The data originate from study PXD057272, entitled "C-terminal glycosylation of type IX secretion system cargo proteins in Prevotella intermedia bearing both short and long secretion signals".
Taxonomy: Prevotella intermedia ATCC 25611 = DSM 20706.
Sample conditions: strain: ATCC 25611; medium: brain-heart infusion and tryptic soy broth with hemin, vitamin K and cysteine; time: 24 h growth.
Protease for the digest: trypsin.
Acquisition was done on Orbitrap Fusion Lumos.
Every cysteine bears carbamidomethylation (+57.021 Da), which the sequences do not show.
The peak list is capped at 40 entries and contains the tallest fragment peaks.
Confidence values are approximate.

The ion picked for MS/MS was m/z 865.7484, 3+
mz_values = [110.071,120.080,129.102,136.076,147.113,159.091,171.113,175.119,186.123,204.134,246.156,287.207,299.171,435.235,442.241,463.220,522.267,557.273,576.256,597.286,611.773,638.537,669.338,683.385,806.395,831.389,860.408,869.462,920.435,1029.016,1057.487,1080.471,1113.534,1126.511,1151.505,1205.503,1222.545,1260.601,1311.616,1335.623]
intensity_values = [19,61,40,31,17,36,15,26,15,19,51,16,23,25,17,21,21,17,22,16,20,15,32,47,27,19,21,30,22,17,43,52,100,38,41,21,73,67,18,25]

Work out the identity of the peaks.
[(175.119, "y1"), (246.156, "y2"), (522.267, "y4"), (669.338, "y5"), (806.395, "y6"), (920.435, "y7"), (1080.471, "y8"), (1151.505, "y9"), (576.256, "y9^2"), (1222.545, "y10"), (611.773, "y10^2"), (1335.623, "y11"), (442.241, "b4"), (683.385, "b6"), (869.462, "b7"), (435.235, "b7^2"), (1113.534, "b9"), (557.273, "b9^2"), (1260.601, "b10"), (171.113, "internal LG"), (110.071, "imm. H"), (120.080, "imm. F"), (159.091, "imm. W")]

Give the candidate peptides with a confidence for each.
RLGDQLWEDFLAACNHFFEAR
How sure: secure
Could also be: none found

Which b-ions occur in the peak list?
b4, b6, b7, b9 and b10.